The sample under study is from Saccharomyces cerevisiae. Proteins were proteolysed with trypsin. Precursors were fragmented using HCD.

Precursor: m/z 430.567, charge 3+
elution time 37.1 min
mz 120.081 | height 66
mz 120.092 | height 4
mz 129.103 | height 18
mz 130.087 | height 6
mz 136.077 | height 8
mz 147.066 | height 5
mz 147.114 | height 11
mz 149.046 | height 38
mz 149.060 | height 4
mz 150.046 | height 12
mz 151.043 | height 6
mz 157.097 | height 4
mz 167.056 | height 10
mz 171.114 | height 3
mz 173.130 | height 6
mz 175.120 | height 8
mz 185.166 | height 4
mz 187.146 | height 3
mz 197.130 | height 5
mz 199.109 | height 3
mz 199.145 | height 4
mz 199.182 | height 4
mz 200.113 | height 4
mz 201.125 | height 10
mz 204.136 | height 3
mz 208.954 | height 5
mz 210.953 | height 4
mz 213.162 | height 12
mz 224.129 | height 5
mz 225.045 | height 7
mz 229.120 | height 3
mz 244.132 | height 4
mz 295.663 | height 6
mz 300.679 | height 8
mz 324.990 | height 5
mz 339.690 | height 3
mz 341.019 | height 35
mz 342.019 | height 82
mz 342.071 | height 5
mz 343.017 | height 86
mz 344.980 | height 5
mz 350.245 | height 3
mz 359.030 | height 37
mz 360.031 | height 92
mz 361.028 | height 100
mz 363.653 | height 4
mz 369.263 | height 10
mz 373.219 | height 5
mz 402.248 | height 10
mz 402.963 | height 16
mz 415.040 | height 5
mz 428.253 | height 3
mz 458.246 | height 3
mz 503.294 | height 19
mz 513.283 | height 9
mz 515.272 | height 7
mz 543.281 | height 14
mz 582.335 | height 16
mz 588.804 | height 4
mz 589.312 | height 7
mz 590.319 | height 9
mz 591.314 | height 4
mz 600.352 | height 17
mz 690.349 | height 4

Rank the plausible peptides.
  KDIADFPTLNR, almost certain

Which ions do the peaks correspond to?
120.081 immonium F | 175.120 y1 | 244.132 b2 | 300.679 y5 2+ | 402.248 y3 | 428.253 b4 | 458.246 y8-H2O 2+ | 503.294 y4 | 515.272 y9-NH3 2+ | 543.281 b5 | 582.335 y5-H2O | 600.352 y5 | 690.349 b6

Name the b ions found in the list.
b2, b4, b5 and b6.

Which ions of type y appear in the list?
y1, y3, y4 and y5.

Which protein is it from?
Mitochondrial inner membrane i-AAA protease supercomplex subunit MGR1 (MGR1, P25573), residues 114 to 124.